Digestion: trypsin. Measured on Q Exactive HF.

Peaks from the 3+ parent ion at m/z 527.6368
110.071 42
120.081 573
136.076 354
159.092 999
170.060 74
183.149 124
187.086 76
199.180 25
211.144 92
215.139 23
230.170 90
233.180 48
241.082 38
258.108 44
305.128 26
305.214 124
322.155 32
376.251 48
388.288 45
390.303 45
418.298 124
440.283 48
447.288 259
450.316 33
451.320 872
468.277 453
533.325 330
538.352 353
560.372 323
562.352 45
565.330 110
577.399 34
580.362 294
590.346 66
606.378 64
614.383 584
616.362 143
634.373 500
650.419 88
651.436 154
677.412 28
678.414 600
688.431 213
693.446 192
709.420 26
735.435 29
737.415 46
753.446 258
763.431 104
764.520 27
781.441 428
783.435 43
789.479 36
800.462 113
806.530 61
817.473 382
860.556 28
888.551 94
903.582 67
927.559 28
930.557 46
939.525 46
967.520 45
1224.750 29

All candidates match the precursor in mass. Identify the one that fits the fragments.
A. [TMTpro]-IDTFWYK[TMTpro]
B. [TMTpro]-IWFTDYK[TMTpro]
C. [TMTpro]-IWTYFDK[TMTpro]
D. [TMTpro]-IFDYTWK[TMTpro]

A, sequence [TMTpro]-IDTFWYK[TMTpro].

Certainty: 99%
Interpreted peaks:
120.08: imm. F
136.08: imm. Y
159.09: imm. W
305.21: intact tag
390.30: a1
418.30: b1
451.32: y1
533.33: b2
606.38: a3
614.38: y2
616.36: b3-18
634.37: b3
753.45: a4
763.43: b4-18
781.44: b4
783.44: y3-17
800.46: y3
939.53: a5
967.52: b5